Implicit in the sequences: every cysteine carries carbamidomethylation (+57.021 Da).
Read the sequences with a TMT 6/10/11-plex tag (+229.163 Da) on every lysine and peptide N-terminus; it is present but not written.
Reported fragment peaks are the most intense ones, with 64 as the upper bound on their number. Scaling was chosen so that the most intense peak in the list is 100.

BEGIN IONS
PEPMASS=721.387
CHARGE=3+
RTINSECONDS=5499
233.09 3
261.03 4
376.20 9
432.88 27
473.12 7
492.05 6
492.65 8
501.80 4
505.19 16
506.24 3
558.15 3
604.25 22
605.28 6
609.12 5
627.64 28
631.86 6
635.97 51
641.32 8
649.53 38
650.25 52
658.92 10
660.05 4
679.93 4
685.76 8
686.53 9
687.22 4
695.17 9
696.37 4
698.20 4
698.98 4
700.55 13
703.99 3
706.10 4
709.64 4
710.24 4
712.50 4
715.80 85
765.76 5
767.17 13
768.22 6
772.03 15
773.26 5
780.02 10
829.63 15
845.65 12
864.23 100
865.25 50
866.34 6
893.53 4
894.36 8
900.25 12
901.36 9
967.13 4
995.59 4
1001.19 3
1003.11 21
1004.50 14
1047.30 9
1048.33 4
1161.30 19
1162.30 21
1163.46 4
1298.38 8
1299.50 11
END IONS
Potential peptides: {"NEWIQFNHPYVEK": "99%"}
Modifications: only the fixed ones
Calculated mass: 2161.1362 Da
Share of listed intensity explained: 53%
Bonds covered: 11 of 12
From protein: Kelch domain-containing protein 2 (Klhdc2, Q4G5Y1)
Taxon: Mus musculus
Precursor neutral mass: 2161.139 Da
Matched peaks: 376.20: y(1), 432.88: y(5)(2+), 473.12: b(2), 492.05: y(6)-18(2+), 505.19: y(2), 506.24: y(2) M+1, 604.25: y(3), 605.28: y(3) M+1, 631.86: y(8)(2+), 650.25: b(8)(2+), 658.92: b(3), 660.05: b(3) M+1, 698.20: b(9)(2+), 767.17: y(4), 768.22: y(4) M+1, 772.03: b(4), 780.02: b(10)(2+), 829.63: b(11)(2+), 845.65: y(11)(2+), 864.23: y(5), 865.25: y(5) M+1, 894.36: b(12)(2+), 900.25: b(5), 901.36: b(5) M+1, 1001.19: y(6), 1047.30: b(6), 1048.33: b(6) M+1, 1161.30: b(7), 1298.38: b(8)

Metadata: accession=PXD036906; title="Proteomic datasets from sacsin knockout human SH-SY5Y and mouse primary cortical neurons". Material from Mus musculus was analysed. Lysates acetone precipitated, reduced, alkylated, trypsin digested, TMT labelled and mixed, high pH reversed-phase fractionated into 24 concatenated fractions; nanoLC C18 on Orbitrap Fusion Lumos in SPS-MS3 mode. Protein digestion was performed with trypsin. Fragmentation was done with CID. The fragment scans are low resolution (about ±0.5 m/z).